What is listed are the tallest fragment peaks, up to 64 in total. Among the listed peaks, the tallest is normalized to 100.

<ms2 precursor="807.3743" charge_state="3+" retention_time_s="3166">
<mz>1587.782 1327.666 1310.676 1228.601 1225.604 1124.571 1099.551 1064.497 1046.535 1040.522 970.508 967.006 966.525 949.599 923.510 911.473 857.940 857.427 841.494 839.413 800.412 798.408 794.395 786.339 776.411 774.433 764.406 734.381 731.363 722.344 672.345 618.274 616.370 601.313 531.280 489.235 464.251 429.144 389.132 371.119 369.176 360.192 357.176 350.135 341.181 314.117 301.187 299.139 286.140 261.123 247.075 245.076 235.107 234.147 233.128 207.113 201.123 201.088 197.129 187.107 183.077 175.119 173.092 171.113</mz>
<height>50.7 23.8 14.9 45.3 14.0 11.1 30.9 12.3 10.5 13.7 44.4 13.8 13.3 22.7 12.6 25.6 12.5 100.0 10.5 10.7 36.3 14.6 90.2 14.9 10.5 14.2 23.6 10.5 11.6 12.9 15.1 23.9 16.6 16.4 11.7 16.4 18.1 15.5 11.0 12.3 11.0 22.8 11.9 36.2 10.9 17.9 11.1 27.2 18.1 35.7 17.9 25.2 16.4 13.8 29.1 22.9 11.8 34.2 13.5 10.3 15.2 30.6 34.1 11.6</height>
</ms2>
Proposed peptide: EAMDESGIPYVEELGGAAHYGPK [confident]
Modified residues: none
Elemental formula: C106H158N26O37S
Theoretical neutral mass: 2419.1002 Da
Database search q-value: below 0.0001
From protein: Threonine--tRNA ligase (thrS, Q0RTX6)
Organism: Frankia alni
Precursor neutral mass: 2419.101 Da
Order taken from the database: E1-A2, M3-I8, P9-Y10, G16-A17, G21-K23
Identified fragments:
171.113 internal GI
173.092 a2
183.077 b2-H2O
201.088 b2
233.128 internal PY-CO
245.076 internal DE
247.075 internal MD
261.123 internal PY
301.187 y3
314.117 b3-H2O
357.176 internal ELGG
360.192 internal PYV
389.132 internal DESG
429.144 b4-H2O
464.251 y4
489.235 internal PYVE
601.313 y5
618.274 internal PYVEE
672.345 y6
731.363 internal PYVEEL
794.395 y15 2+
800.412 y8
857.427 y9
970.508 y10
1099.551 y11
1228.601 y12
1327.666 y13
1587.782 y15
Probably co-isolated: THLM[Oxidation]DATPVTLGQEFGGYAAAVR [z=3] - y1 175.119, y8 764.406, y9 911.473, y10 1040.522, y12 1225.604

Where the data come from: Organism of origin: Frankia alni ACN14a. Experimental condition: strain: ACN14a. Cleavage enzyme: trypsin. Instrument used: Q Exactive.